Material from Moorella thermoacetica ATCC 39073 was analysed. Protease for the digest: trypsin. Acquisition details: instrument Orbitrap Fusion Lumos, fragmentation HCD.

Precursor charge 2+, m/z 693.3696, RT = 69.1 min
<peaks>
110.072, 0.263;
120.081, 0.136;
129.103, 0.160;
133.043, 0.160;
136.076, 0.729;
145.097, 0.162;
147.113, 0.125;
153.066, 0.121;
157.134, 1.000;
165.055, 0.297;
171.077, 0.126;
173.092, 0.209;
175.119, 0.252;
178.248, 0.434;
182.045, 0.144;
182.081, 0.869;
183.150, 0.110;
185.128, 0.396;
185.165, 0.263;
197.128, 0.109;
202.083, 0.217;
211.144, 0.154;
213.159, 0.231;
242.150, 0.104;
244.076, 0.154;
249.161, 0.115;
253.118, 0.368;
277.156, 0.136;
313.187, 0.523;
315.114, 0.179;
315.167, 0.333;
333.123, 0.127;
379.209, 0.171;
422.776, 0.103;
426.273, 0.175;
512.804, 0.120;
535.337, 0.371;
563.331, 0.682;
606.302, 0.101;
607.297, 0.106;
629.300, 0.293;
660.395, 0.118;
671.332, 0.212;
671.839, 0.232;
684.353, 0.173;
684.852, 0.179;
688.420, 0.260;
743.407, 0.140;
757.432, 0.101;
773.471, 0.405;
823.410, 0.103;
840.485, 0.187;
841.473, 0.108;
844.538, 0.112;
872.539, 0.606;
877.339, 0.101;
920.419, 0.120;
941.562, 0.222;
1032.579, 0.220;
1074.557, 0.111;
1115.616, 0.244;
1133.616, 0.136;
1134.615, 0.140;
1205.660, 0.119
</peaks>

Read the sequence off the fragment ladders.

With m/z 693.3696 and charge 2+, the precursor has a neutral mass of 1384.725 Da.

y series read C-terminus first; origin at water plus a proton (19.018):
y1 182.081: +163.063 = Y
y2 253.118: +71.037 = A
y ion 823.410: +570.292 = an open gap
Gap from the last y ion to MH+: 562.32 = an open gap

b ions: N-terminus first, starting mass one proton (1.007):
b2 185.128: +184.121 = a gap (could be A + L/I, in either order)
b3 313.187: +128.059 = Q
b4 426.273: +113.086 = L/I
b5 563.331: +137.058 = H
b6 660.395: +97.064 = P
b7 773.471: +113.076 = L/I
b8 872.539: +99.068 = V
b9 1032.579: +160.040 = C(+57.02)
b10 1133.616: +101.037 = T
MH+ - H2O - last b ion: 234.11 = a gap (could be A + Y, or F + S, or H + P, in either order)

So far the sequence reads <184.121>QLHPLVC[Carbamidomethyl]TAY, with masses in place of the unread parts. Any L could be I.

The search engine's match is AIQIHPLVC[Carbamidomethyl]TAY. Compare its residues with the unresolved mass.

184.121 Da is AI, whose residues add up to 184.121.
Whole peptide: calculated 1384.717 Da, measured 1384.725.

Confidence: very high
Annotated peaks:
m/z 182.081: y1
m/z 253.118: y2
m/z 823.410: y7
m/z 185.128: b2
m/z 313.187: b3
m/z 426.273: b4
m/z 563.331: b5
m/z 660.395: b6
m/z 773.471: b7
m/z 872.539: b8
m/z 1032.579: b9
m/z 1133.616: b10
m/z 1115.616: b10-H2O
m/z 157.134: a2
m/z 535.337: a5
m/z 844.538: a8
m/z 684.353: precursor-H2O^2
m/z 684.852: precursor-NH3^2
m/z 145.097: TA-CO internal
m/z 173.092: TA internal
m/z 183.150: PL-CO internal
m/z 185.165: LV-CO internal
m/z 211.144: PL internal
m/z 213.159: LV internal
m/z 242.150: IQ internal
m/z 315.114: C[Carbamidomethyl]TA-H2O internal
m/z 333.123: C[Carbamidomethyl]TA internal
m/z 379.209: QIH internal
m/z 110.072: imm H
m/z 133.043: imm C(cam)
m/z 136.076: imm Y
m/z 1134.615: b10 M+1